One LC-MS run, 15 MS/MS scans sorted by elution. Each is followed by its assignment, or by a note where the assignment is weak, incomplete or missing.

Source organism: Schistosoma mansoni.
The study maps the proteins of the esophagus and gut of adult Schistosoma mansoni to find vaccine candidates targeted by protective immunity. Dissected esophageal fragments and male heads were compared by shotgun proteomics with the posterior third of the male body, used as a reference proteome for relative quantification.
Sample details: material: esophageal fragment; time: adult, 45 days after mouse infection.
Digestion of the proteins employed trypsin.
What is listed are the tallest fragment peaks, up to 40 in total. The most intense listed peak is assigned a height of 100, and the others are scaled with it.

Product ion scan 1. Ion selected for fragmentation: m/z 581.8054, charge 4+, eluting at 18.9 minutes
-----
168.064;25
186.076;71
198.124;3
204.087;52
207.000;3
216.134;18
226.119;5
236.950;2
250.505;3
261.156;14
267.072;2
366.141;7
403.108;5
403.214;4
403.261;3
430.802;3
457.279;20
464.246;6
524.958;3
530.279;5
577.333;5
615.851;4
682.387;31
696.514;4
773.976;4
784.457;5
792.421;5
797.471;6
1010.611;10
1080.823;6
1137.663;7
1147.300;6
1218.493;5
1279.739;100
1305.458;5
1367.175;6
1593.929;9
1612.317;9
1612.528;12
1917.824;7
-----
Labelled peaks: no assignments
Candidates, best first: unassigned

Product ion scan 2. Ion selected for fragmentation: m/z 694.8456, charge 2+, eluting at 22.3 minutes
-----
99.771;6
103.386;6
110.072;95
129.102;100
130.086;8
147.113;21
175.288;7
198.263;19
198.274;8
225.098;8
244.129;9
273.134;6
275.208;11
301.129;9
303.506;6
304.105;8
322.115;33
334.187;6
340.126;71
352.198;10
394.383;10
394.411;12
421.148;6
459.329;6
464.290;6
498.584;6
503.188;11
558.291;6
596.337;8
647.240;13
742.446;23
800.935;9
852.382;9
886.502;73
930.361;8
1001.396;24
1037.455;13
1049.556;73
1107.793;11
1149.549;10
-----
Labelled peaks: no assignments
Candidates, best first: no confident match

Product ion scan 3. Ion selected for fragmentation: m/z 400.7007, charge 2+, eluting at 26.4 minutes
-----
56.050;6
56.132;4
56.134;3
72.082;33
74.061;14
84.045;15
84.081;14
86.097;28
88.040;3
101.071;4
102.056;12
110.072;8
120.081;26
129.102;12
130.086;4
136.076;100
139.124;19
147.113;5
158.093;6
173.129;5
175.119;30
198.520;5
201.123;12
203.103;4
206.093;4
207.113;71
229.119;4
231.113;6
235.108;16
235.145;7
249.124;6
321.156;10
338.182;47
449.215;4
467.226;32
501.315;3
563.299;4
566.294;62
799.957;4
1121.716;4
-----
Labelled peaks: no assignments
Candidates, best first: no reliable match

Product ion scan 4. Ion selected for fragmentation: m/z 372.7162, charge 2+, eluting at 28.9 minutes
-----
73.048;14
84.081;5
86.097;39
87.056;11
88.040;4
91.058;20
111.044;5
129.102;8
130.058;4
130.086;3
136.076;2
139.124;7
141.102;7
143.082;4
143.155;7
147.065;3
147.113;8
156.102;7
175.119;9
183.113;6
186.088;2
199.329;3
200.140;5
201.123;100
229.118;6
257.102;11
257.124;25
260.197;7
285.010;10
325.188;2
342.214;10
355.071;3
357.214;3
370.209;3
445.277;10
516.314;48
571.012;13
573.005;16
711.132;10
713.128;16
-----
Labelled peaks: 84.081 imm K-NH3 | 86.097 imm L/I | 87.056 imm N | 88.040 a1+ | 129.102 y1-H2O+ | 130.086 y1-NH3+ | 143.082 AA internal | 147.113 y1+ | 186.088 AN internal | 201.123 a2+ | 229.118 b2+ | 257.124 AAN internal | 260.197 y2+ | 357.214 y3-NH3+ | 370.209 IAAN internal | 445.277 y4+ | 516.314 y5+
Candidates, best first:
#1 DIAANIK (prob. 65%)

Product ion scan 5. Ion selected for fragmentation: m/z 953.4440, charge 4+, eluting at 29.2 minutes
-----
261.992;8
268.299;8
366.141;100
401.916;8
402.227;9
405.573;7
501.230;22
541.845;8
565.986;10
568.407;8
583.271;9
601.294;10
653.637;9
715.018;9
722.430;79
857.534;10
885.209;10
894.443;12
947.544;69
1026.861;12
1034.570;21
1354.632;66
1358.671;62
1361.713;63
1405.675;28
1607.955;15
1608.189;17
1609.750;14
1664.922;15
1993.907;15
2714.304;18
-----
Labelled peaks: no assignments
Candidates, best first: no peptide assigned

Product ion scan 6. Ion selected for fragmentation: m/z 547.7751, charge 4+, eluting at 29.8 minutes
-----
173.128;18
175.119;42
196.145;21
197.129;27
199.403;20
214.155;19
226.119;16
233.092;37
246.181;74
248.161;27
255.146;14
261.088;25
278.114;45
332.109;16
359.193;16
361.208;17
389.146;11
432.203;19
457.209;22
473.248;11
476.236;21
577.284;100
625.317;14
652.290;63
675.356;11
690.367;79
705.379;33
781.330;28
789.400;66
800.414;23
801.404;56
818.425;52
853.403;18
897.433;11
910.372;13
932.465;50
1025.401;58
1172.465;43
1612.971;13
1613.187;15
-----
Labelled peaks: no assignments
Candidates, best first: none found

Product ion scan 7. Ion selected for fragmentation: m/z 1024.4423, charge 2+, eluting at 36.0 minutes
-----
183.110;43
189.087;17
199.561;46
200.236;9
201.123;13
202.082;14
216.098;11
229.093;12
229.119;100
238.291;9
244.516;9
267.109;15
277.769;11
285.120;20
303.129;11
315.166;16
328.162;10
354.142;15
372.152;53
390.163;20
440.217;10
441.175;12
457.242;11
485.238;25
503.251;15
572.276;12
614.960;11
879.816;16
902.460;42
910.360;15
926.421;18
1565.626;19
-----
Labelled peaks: 189.087 b2+ | 201.123 SL internal | 202.082 NS internal | 216.098 TN internal | 229.093 NN internal | 229.119 y2-H2O+ | 285.120 b3-H2O+ | 303.129 b3+ | 315.166 NSL internal | 328.162 NNV internal | 372.152 b4-H2O+ | 390.163 b4+ | 485.238 b5-H2O+ | 503.251 b5+ | 572.276 b6-H2O+
Candidates, best first:
#1 STNSLSSSQSSSSSM[Oxidation]NNVEV (prob. 60%)

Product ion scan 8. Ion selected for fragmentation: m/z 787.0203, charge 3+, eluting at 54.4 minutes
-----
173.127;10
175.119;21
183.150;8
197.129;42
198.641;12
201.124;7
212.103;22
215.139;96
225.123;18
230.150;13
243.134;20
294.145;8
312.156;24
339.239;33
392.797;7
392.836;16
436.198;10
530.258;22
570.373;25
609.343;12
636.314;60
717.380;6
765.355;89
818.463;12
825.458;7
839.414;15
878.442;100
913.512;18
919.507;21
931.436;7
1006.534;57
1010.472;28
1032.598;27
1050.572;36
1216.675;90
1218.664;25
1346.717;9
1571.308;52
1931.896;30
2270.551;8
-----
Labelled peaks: no assignments
Candidates, best first: not identified

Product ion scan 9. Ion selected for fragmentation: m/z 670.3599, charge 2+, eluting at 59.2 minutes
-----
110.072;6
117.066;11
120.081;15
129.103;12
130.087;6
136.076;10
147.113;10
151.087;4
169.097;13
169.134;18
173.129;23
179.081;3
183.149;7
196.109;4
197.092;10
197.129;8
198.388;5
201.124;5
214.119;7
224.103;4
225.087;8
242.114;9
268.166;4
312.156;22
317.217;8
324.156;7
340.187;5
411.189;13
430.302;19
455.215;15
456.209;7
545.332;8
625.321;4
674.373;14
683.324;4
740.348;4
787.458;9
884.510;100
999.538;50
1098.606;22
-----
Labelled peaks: no assignments
Candidates, best first: unidentified

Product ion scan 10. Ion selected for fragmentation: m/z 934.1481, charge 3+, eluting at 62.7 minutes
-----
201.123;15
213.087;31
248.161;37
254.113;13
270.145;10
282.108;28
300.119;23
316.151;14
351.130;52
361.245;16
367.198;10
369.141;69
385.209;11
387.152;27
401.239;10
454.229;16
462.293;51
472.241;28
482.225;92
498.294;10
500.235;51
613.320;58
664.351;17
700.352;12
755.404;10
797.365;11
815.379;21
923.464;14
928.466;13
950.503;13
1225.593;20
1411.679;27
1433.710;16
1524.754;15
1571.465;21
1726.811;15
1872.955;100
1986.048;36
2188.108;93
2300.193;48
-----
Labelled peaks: no assignments
Candidates, best first: no peptide assigned

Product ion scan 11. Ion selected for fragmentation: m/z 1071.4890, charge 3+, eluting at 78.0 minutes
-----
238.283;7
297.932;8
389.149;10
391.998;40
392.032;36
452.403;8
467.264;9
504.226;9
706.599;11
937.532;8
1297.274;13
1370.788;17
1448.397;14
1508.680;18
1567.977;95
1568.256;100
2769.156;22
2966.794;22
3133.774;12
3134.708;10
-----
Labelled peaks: no assignments
Candidates, best first: no confident match

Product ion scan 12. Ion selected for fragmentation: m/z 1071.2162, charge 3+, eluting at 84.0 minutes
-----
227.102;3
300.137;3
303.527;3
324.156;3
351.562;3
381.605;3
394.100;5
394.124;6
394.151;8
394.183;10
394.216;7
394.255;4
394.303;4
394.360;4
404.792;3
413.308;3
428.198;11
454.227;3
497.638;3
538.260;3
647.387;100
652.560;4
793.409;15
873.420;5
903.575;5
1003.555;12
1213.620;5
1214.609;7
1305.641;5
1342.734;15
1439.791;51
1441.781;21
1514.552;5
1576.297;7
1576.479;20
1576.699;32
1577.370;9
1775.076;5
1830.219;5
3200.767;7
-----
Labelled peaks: no assignments
Candidates, best first: unassigned

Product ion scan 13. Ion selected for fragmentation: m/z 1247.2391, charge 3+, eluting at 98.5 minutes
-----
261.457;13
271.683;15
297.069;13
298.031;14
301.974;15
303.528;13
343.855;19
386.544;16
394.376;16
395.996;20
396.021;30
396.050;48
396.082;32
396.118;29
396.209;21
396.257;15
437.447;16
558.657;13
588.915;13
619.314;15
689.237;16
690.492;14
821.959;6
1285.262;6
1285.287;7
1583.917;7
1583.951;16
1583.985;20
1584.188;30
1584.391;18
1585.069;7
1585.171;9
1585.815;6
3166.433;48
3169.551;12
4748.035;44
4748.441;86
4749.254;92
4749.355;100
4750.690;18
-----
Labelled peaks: no assignments
Candidates, best first: no reliable match

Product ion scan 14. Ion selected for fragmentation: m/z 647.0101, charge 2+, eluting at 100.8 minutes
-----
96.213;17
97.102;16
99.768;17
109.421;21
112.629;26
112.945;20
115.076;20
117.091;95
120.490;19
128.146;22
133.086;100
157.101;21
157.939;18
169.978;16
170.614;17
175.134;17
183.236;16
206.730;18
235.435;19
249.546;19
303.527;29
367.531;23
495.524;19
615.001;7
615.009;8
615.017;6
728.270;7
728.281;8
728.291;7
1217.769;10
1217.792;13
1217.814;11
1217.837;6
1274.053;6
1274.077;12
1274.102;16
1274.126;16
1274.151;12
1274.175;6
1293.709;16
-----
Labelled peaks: no assignments
Candidates, best first: unidentified

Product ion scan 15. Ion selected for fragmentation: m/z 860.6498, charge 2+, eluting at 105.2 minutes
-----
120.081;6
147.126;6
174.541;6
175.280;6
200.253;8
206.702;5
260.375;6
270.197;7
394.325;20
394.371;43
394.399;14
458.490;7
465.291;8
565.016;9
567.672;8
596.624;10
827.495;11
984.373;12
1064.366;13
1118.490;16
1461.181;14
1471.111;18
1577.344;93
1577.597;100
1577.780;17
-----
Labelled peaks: no assignments
Candidates, best first: unidentified